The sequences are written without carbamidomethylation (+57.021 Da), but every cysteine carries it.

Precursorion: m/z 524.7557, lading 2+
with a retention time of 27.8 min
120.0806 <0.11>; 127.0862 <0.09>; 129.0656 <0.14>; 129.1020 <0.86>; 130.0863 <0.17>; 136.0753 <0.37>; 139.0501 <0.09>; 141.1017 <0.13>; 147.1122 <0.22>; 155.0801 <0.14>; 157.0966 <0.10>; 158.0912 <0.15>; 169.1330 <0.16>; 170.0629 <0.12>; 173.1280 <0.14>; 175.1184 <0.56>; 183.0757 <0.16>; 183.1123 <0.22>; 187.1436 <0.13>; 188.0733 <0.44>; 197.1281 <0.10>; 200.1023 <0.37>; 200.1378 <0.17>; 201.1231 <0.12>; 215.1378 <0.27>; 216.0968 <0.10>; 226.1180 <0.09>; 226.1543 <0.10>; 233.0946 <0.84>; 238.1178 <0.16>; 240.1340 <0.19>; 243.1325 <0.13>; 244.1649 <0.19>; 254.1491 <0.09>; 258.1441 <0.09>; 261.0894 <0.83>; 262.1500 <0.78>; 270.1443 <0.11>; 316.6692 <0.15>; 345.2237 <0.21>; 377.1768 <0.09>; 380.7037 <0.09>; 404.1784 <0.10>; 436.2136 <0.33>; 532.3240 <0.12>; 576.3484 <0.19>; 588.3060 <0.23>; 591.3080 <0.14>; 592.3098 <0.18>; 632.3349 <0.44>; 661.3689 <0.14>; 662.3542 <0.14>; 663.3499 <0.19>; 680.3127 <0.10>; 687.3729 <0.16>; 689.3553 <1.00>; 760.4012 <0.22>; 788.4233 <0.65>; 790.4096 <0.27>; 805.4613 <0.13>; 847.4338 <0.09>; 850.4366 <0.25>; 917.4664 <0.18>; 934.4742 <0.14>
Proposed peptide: MEVGPVSSSR
ID confidence: 99%
Chemical formula: C42H73N13O16S
Calculated monoisotopic mass: 1047.5019 Da
Precursor error: -4.8 ppm
Explained intensity: 40%
Backbone bonds with an ion: 7 of 9
Protein: Elongator complex protein 4 (Elp4, Q9ER73)
Neutral mass: 1047.497 Da
Peak labels: y1-NH3 (158.0912), y1 (175.1184), a2 (233.0946), internal-VGP (254.1491), b2 (261.0894), y2 (262.1500), y6^2 (316.6692), y4 (436.2136), y6 (632.3349), y7 (689.3553), y8 (788.4233), y9 (917.4664)

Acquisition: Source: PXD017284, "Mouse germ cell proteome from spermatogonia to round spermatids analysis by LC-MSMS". The sample is from Mus musculus. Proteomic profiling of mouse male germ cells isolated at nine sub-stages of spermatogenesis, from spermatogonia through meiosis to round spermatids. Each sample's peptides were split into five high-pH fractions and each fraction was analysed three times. Sample conditions: material: male germ cells; fraction: fraction 1. The protease used was trypsin. The instrument in this experiment was Q Exactive HF; ions were fragmented by HCD.